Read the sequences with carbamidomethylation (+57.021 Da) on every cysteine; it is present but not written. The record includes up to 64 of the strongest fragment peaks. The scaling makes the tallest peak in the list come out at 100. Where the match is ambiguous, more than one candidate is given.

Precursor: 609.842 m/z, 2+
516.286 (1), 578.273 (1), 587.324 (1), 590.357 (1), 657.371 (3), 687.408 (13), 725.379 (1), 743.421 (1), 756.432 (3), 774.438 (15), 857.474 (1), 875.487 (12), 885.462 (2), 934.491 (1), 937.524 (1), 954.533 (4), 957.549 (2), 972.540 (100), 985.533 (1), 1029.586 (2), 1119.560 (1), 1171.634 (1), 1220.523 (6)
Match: FVPTSPVATATK - 0.90
Modified residues: none; Intensity explained: 85%; Backbone bonds with an ion: 5 of 11; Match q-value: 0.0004; Observed mass: 1217.669 Da; Termini: one end was not made by the enzyme
Peaks accounted for: 590.357 [y6]; 687.408 [y7]; 774.438 [y8]; 875.487 [y9]; 972.540 [y10]; 756.432 [y8-H2O]; 857.474 [y9-H2O]; 954.533 [y10-H2O]

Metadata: The specimen is from Phytophthora nicotianae. Conditions of this sample: material: zoospore flagella membrane fraction; time: zoospore stage; medium: V8 liquid medium, then 2% water agar for 7 days, zoospores released in water; extract: membrane-enriched (Mem-PER), SDS-PAGE gel band in-gel tryptic digest. Protein digestion was performed with trypsin. MS used: timsTOF Pro.